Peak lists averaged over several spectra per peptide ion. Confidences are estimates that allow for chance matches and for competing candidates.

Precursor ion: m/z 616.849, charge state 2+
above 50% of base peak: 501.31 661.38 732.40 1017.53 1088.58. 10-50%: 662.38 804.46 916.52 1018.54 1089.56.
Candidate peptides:
* [iTRAQ4plex]-ATLAAVQQMR (confidence 0.90)
Formula: C49[13C]3H93N16[15N]O15S | Calculated mass: 1231.6829 Da | Share of listed intensity explained: 72% | Order not fixed by the main ion series: L3-A4, V6-R10
Ion assignments:
501.31,b4+
661.38,y5+
662.38,y5+ isotope
732.40,y6+
916.52,y8+
1017.53,y9+
1018.54,y9+ isotope

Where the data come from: In terms of species, the sample is from Arabidopsis thaliana. Fragmentation: CID. Fragments were measured at unit resolution, so match them within 0.5 m/z.